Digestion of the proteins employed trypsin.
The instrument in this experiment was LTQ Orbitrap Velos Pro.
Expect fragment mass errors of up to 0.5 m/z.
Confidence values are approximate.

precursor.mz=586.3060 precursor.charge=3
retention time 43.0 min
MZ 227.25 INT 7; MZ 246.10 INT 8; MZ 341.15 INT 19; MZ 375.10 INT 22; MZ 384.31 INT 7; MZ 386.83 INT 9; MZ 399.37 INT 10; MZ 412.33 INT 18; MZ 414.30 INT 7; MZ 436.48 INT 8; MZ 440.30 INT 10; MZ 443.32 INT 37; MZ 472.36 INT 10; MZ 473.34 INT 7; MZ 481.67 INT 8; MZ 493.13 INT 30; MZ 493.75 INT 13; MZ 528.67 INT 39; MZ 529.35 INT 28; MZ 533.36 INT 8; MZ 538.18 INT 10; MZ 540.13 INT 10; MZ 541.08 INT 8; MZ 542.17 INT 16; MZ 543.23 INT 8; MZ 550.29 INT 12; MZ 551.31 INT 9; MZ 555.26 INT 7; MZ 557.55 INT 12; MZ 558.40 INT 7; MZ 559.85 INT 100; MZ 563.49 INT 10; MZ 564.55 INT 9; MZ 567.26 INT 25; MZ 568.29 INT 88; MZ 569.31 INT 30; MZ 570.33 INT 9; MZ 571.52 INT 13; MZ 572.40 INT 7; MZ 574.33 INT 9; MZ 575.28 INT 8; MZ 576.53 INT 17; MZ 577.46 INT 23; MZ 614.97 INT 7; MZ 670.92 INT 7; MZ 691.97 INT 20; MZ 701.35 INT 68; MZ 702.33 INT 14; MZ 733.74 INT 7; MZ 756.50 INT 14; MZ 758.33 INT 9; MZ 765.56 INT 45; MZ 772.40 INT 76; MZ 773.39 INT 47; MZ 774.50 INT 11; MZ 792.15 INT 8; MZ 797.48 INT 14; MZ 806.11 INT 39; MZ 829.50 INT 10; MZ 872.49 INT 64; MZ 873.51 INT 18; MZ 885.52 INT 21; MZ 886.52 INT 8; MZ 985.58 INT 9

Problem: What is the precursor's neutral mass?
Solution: 1755.896 Da, from (m/z − 1.00728) × 3.

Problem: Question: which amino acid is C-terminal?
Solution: Lysine [K].

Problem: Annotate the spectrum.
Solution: 246.10: y2+ | 375.10: b3+ | 386.83: y7++ | 414.30: y3-H2O+ | 443.32: y8++ | 472.36: b4+ | 493.75: b8++ | 528.67: b9++ | 529.35: y4+ | 568.29: y5-H2O+ | 569.31: y5-H2O+ isotope | 614.97: b11++ | 691.97: y12++ | 701.35: y6+ | 702.33: y6+ isotope | 756.50: b13++ or y13-H2O++ | 765.56: y13++ | 772.40: y7+ | 806.11: b14++ | 872.49: b7+ | 873.51: b7+ isotope | 885.52: y8+ | 886.52: y8+ isotope | 985.58: b8+

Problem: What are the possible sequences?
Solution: NLFPDWVIADGPWVK, 99%

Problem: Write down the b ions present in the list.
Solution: b3, b4, b7, b8, b9, b11 and b14.

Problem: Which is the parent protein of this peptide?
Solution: Terminal beta-(1->2)-arabinofuranosyltransferase (aftB, O53582), residues 531 to 545.